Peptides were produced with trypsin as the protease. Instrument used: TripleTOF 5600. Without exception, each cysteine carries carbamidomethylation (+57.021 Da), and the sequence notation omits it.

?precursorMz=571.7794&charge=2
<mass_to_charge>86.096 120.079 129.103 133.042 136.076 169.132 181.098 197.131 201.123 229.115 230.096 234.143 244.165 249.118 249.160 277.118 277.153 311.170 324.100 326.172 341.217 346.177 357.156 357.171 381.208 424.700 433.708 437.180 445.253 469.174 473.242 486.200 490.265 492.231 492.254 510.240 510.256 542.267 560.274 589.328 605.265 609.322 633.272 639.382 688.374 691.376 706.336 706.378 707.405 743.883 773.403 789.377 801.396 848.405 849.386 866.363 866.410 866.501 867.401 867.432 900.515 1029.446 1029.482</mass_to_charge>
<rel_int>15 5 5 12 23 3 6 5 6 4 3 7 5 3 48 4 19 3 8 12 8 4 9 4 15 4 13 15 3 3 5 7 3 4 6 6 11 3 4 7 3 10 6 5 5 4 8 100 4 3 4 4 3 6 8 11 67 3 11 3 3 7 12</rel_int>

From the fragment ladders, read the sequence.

The precursor ion (m/z 571.7794, charge 2+) has a neutral mass of 1141.544 Da.

y ladder (C-terminus first), start = water + proton (19.018):
y2 234.143: +215.125 = a gap that fits K + S (order open)
y3 381.208: +147.065 = F
y4 510.256: +129.048 = E
y5 609.322: +99.066 = V
y6 706.378: +97.056 = P
y7 866.410: +160.032 = C(+57.02)
y8 1029.482: +163.072 = Y
Subtracting the last y ion from MH+: 113.07 = L/I

The b series goes from the N-terminus, and its starting value is a proton (1.007):
b2 277.153: +276.146 = a gap that fits L/I + Y (order open)
b3 437.180: +160.027 = C(+57.02)

Result: LYCPVEF[215.125 Da], incomplete where a mass is shown. Each L may be isoleucine.

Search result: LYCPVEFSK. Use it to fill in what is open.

SK weighs 215.127, for the gap of 215.125.
Its calculated mass is 1141.548 Da, and the precursor gives 1141.544.

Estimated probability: 99%
Peak identities:
86.096  immonium L/I
120.079  immonium F
129.103  y1-H2O
133.042  immonium C(cam)
136.076  immonium Y
234.143  y2
249.160  a2
277.118  int EF
277.153  b2
324.100  int YC
326.172  int PVE
357.156  int CPV
381.208  y3
424.700  y7-H2O 2+
433.708  y7 2+
437.180  b3
473.242  int PVEF
486.200  int CPVE
492.254  y4-H2O
510.256  y4
560.274  int PVEFS
609.322  y5
688.374  y6-H2O
706.378  y6
848.405  y7-H2O
849.386  y7-NH3
866.410  y7
1029.482  y8